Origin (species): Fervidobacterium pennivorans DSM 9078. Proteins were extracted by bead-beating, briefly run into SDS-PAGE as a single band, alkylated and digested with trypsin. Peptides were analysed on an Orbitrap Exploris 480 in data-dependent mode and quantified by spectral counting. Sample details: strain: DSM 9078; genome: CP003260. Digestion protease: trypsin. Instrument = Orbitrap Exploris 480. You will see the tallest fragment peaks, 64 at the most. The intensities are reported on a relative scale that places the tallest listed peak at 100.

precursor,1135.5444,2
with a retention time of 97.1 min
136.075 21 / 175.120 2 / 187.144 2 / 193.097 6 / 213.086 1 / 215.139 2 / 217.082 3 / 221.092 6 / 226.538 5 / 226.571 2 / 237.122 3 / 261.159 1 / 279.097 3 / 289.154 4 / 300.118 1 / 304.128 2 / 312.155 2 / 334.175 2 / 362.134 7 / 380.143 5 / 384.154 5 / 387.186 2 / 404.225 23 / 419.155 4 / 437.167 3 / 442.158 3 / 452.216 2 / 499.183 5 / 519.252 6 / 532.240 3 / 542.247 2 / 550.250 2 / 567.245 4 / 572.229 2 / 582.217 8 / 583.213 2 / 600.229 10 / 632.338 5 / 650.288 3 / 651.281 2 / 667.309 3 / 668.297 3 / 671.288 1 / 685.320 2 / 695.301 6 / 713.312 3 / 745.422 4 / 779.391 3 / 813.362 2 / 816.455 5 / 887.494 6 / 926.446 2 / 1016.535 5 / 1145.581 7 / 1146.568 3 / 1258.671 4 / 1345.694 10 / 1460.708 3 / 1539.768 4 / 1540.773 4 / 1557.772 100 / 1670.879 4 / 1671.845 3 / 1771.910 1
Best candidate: GYYDTIPDSLEEAALIDGATR
ID confidence: 0.99
Calculated monoisotopic mass: 2269.0750 Da
Mass error: -0.3 ppm
Protein's organism: Fervidobacterium pennivorans
Neutral mass: 2269.074 Da
Residues the ladder does not order: G1-Y2, G18-T20
Fragment matches:
136.075  Y immonium
175.120  y(1)
187.144  int(TI-CO)
193.097  a(2)
213.086  int(PD)
215.139  int(TI)
217.082  int(DT)
221.092  b(2)
279.097  int(YD)
300.118  int(PDS)
362.134  int(YDT-H2O)
380.143  int(YDT)
384.154  b(3)
404.225  y(4)
442.158  int(YYD)
499.183  b(4)
519.252  y(5)
542.247  int(PDSLE)
582.217  b(5)-H2O
600.229  b(5)
632.338  y(6)
671.288  int(PDSLEE)
685.320  a(6)
695.301  b(6)-H2O
713.312  b(6)
745.422  y(7)
779.391  y(15) 2+
816.455  y(8)
887.494  y(9)
1016.535  y(10)
1145.581  y(11)
1258.671  y(12)
1345.694  y(13)
1460.708  y(14)
1539.768  y(15)-H2O
1540.773  y(15)-H2O 13C
1557.772  y(15)
1670.879  y(16)
1771.910  y(17)